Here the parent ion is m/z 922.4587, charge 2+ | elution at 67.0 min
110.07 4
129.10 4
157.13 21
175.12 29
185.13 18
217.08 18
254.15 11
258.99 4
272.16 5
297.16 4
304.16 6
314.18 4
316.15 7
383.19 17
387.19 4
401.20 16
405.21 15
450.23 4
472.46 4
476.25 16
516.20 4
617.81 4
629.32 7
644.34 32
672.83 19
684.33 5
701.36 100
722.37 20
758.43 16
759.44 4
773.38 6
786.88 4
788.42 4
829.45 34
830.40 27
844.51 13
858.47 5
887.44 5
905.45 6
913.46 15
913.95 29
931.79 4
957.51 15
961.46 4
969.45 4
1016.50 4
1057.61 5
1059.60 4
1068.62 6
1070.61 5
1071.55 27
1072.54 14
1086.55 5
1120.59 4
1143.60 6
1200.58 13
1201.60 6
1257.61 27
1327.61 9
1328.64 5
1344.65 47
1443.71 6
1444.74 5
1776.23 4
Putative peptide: ALSEVSGENQKGPAATER
Reliability: 99%
Competing matches: none in contention
Formula: C75H126N24O30
Monoisotopic mass: 1842.9072 Da
Matched intensity: 79%
Bonds covered: 15 of 17
Protein match: Volume-regulated anion channel subunit LRRC8E (LRRC8E, Q6NSJ5)
Residues: 165-182
Annotated peaks:
157.13 a2
175.12 y1
185.13 b2
217.08 int(SE)
254.15 b3-H2O
272.16 b3
297.16 int(GPAA)
304.16 y2
314.18 int(QKG)
316.15 int(SEV)
383.19 b4-H2O
401.20 b4
405.21 y3
476.25 y4
629.32 y12^2
644.34 b7
672.83 y13^2
684.33 y7-NH3
701.36 y7
722.37 y14^2
773.38 b8
786.88 y15^2
829.45 y8
830.40 y16^2
913.46 precursor-H2O^2
913.95 precursor-NH3^2
957.51 y9
1071.55 y10
1200.58 b12
1257.61 y12
1327.61 y13-NH3
1344.65 y13
1443.71 y14

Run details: Sampled organism(s): Homo sapiens. Experimental condition: material: cell line; strain: PEO1. Proteins were digested with trypsin. Acquired with HCD fragmentation.